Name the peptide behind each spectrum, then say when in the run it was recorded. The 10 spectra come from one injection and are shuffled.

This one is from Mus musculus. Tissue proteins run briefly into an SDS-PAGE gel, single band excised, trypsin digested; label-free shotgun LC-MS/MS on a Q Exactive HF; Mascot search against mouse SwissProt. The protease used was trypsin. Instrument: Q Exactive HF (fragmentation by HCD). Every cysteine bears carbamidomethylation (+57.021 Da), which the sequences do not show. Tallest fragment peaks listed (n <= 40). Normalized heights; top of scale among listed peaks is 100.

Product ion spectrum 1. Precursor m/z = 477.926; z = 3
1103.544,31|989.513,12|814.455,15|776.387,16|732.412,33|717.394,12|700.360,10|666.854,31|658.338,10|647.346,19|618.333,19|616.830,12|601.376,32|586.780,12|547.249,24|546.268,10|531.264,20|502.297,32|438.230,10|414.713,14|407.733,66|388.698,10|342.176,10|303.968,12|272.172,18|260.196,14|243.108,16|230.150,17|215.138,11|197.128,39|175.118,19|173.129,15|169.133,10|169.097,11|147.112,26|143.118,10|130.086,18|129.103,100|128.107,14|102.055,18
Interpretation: VTKNQEMVNQIK
Estimated probability: 99%
Peak identities: 129.103 y1-H2O+, 732.412 y6+, 601.376 y5+, 502.297 y4+, 666.854 y11++, 1103.544 y9+, 147.112 y1+, 130.086 y1-NH3+, 102.055 E immonium, 173.129 a2+, 260.196 y2+, 989.513 y8+, 586.780 b10++, 342.176 b6-NH3++, 700.360 b6+, 658.338 y11-NH3++
RT: 19.7 min

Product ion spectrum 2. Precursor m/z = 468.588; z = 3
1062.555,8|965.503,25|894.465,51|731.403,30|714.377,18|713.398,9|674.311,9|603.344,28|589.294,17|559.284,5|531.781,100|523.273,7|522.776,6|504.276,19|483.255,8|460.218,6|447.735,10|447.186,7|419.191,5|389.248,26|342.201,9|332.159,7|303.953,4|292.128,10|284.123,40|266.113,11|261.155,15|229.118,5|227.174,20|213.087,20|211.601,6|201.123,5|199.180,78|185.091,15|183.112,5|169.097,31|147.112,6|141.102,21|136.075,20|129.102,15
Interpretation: ILDPAYQVDKGGK
Estimated probability: 99%
Peak identities: 531.781 y10++, 199.180 a2+, 894.465 y8+, 284.123 internal-DPA, 169.097 internal-PA, 731.403 y7+, 603.344 y6+, 389.248 y4+, 965.503 y9+, 141.102 internal-PA-CO, 136.075 Y immonium, 213.087 internal-DP, 227.174 b2+, 504.276 y5+, 714.377 y7-NH3+, 589.294 y11++, 129.102 y1-H2O+, 261.155 y3+, 185.091 internal-DP-CO, 292.128 internal-YQ, 447.735 y8++, 713.398 y7-H2O+, 674.311 internal-PAYQVD, 342.201 b3+, 1062.555 y10+, 483.255 y9++, 332.159 internal-PAY, 523.273 y10-NH3++, 447.186 internal-DPAY, 460.218 internal-PAYQ, 147.112 y1+, 522.776 y10-H2O++, 229.118 internal-LD, 559.284 internal-PAYQV, 201.123 internal-LD-CO
RT: 32.1 min

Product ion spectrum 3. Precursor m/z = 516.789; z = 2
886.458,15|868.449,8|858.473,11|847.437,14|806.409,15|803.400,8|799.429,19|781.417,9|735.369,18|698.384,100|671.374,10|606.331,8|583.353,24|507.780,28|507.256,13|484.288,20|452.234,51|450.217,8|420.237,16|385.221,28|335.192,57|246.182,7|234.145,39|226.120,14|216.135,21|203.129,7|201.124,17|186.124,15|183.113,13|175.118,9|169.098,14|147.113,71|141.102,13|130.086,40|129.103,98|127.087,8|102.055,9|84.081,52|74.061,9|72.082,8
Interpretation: RLDVVDTSK
Estimated probability: 99%
Peak identities: 698.384 b6+, 129.103 y1-H2O+, 147.113 y1+, 335.192 y3+, 84.081 K-NH3 immonium, 130.086 y1-NH3+, 234.145 y2+, 507.780 precursor-H2O++, 385.221 b3+, 583.353 b5+, 216.135 y2-H2O+, 484.288 b4+, 799.429 b7+, 886.458 b8+, 858.473 a8+, 781.417 b7-H2O+, 74.061 T immonium, 72.082 V immonium, 450.217 y4+, 868.449 b8-H2O+
RT: 20.1 min

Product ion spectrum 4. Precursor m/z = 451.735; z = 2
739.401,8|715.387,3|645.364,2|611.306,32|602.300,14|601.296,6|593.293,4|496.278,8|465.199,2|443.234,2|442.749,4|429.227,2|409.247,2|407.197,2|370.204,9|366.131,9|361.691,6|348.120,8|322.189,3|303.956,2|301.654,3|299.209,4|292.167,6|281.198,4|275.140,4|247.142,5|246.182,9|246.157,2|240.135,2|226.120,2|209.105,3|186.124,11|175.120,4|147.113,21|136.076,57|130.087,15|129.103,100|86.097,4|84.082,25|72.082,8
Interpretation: YKDSYVK
Estimated probability: 99%
Peak identities: 129.103 y1-H2O+, 136.076 Y immonium, 611.306 y5+, 84.082 K-NH3 immonium, 147.113 y1+, 130.087 y1-NH3+, 366.131 internal-DSY, 246.182 y2+, 370.204 y6++, 496.278 y4+, 348.120 internal-DSY-H2O, 72.082 V immonium, 739.401 y6+, 361.691 y6-NH3++, 292.167 b2+, 593.293 y5-H2O+, 275.140 b2-NH3+, 407.197 b3+, 465.199 internal-DSYV, 409.247 y3+
RT: 11.8 min

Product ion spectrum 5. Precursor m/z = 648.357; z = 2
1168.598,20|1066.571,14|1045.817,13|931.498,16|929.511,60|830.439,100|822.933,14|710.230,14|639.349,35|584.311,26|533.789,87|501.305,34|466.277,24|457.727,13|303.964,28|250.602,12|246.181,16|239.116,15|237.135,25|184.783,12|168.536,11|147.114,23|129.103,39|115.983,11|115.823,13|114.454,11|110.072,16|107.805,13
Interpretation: KTHVTNNPGTVK
Estimated probability: 99%
Peak identities: 830.439 y8+, 533.789 y10++, 929.511 y9+, 129.103 y1-H2O+, 639.349 precursor-H2O++, 501.305 y5+, 584.311 y11++, 237.135 internal-HV, 466.277 b4+, 147.114 y1+, 110.072 H immonium, 246.181 y2+, 239.116 internal-TH, 1066.571 y10+
RT: 6.8 min

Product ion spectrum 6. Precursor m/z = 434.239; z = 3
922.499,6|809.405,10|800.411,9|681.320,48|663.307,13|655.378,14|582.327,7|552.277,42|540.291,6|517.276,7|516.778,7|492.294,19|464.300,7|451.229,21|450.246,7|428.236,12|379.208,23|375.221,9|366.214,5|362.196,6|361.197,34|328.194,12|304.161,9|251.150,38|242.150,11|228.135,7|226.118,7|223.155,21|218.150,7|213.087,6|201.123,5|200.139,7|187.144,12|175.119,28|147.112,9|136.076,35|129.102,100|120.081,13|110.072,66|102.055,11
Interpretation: HLQLKETFER
Estimated probability: 99%
Peak identities: 110.072 H immonium, 681.320 y5+, 552.277 y4+, 251.150 b2+, 361.197 b3-H2O+, 175.119 y1+, 379.208 b3+, 451.229 y3+, 223.155 a2+, 492.294 b4+, 663.307 y5-H2O+, 120.081 F immonium, 428.236 precursor-H2O+++, 102.055 E immonium, 242.150 internal-LQ, 304.161 y2+, 375.221 b6++, 582.327 y9++, 464.300 a4+, 517.276 y8-H2O++ M+1, 226.118 y3++, 516.778 y8-H2O++, 922.499 y7+, 366.214 b6-H2O++
RT: 26.0 min

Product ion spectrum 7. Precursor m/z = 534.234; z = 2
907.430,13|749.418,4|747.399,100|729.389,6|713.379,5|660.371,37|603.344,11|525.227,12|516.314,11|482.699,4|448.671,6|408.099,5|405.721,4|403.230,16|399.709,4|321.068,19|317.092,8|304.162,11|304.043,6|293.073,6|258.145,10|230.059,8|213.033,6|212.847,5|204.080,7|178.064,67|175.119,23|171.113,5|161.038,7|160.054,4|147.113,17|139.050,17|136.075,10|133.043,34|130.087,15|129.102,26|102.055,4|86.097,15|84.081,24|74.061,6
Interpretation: CCSGSLVER
Estimated probability: 99%
Peak identities: 747.399 y7+, 660.371 y6+, 133.043 a1+, 175.119 y1+, 321.068 b2+, 403.230 y3+, 86.097 L/I immonium, 907.430 y8+, 525.227 precursor-H2O++, 603.344 y5+, 516.314 y4+, 304.162 y2+, 258.145 internal-GSL, 729.389 y7-H2O+, 293.073 a2+, 408.099 b3+, 102.055 E immonium
RT: 19.7 min

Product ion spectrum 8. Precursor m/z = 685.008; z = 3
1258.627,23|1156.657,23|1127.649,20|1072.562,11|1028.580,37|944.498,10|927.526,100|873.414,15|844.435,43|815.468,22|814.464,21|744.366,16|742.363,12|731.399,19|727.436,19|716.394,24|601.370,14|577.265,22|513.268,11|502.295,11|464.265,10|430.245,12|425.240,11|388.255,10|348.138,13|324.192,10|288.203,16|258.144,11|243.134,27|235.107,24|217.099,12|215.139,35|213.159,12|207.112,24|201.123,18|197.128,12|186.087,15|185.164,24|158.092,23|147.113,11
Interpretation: FSMPGFKGEGAEVDVNLQK
Estimated probability: 99%
Peak identities: 844.435 y16++, 716.394 y6+, 207.112 a2+, 235.107 b2+, 1258.627 y12+, 815.468 y7+, 601.370 y5+, 348.138 b3-H2O+, 217.099 b2-H2O+, 430.245 internal-PGFK, 1072.562 y10+, 502.295 y4+, 147.113 y1+, 258.144 y2-NH3+, 944.498 y8+, 388.255 y3+
RT: 60.4 min

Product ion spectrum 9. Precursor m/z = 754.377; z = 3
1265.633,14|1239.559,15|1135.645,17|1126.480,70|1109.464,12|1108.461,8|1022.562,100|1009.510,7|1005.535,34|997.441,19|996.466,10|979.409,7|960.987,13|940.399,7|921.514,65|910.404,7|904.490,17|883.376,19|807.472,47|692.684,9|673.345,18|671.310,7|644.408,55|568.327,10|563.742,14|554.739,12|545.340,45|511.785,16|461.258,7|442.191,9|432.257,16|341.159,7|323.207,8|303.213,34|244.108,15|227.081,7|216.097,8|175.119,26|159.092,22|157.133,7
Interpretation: WGPPKDDGGSEITNYVLEKR
Estimated probability: 98%
Peak identities: 1022.562 y8+, 1126.480 b11+, 921.514 y7+, 644.408 y5+, 807.472 y6+, 545.340 y4+, 303.213 y2+, 1005.535 y8-NH3+, 175.119 y1+, 159.092 W immonium, 997.441 b10+, 673.345 y18+++, 1135.645 y9+, 904.490 y7-NH3+, 511.785 y8++, 432.257 y3+, 1239.559 b12+, 244.108 b2+, 563.742 b11++, 960.987 y17++, 554.739 b11-H2O++, 568.327 y9++, 216.097 internal-TN, 323.207 internal-PPK, 1108.461 b11-H2O+, 341.159 b3+, 461.258 y7++, 910.404 b9+, 1009.510 y18++
RT: 53.9 min

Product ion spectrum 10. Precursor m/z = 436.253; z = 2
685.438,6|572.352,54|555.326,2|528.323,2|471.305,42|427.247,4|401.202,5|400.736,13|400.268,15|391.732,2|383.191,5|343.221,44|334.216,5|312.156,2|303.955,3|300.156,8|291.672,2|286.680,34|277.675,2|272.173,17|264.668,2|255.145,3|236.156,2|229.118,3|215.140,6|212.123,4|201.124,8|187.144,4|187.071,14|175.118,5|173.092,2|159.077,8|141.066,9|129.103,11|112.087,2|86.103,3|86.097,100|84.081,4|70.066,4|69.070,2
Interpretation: ADITAKPR
Estimated probability: 99%
Peak identities: 86.097 L/I immonium, 572.352 y5+, 343.221 y6++, 471.305 y4+, 286.680 y5++, 272.173 y2+, 400.268 y3+, 187.071 b2+, 400.736 y7++, 201.124 internal-DI-CO, 300.156 b3+, 159.077 a2+, 215.140 internal-IT, 685.438 y6+, 383.191 b4-H2O+, 334.216 y6-H2O++, 175.118 y1+, 401.202 b4+, 84.081 K-NH3 immonium, 187.144 internal-IT-CO, 427.247 precursor-H2O++, 70.066 P immonium, 229.118 internal-DI, 255.145 y2-NH3+, 236.156 y4++, 277.675 y5-H2O++, 112.087 R-NH3 immonium, 173.092 internal-TA, 391.732 y7-H2O++, 555.326 y5-NH3+
RT: 10.4 min